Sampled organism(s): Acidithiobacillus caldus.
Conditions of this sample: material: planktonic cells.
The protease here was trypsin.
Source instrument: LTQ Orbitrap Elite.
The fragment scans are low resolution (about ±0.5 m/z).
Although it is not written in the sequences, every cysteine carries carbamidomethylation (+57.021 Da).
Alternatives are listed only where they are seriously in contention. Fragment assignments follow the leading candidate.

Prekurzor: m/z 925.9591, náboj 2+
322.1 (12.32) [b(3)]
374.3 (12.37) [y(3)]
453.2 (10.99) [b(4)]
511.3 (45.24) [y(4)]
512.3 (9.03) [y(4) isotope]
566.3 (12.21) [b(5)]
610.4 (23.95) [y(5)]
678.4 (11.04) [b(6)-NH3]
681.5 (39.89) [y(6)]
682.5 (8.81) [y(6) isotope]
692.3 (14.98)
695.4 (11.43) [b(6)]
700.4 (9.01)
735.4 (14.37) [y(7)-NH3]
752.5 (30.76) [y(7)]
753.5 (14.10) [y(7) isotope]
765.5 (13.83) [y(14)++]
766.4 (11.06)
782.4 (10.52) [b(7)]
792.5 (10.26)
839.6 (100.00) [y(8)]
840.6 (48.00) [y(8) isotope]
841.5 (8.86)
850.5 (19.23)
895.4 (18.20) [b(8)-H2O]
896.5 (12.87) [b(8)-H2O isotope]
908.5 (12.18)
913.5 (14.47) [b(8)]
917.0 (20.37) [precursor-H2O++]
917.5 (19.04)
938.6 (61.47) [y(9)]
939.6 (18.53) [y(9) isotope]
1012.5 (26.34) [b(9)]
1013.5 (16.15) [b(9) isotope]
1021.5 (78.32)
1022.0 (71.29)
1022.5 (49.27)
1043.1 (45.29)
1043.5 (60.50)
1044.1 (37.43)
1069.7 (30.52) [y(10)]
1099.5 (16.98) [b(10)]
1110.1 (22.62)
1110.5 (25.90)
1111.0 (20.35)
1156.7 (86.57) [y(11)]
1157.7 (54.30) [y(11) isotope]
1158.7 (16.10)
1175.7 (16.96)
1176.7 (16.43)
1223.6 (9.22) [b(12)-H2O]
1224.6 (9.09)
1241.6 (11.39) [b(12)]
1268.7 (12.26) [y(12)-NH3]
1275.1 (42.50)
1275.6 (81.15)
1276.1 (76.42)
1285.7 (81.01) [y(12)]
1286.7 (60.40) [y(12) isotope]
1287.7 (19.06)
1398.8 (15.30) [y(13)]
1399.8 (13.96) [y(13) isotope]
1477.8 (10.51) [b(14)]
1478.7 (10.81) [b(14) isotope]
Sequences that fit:
1. TGYMIESMVSAAVHNIK [99%]
Elemental formula: C80H131N21O25S2
Calculated mass: 1849.9066 Da
Matched intensity: 57%
Backbone bonds with an ion: 12 of 16
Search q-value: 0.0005
Protein: Sulfide-quinone reductase (BAE27_14210, A0A1E7YUC4)
Location: 321-337
Precursor neutral mass: 1849.904 Da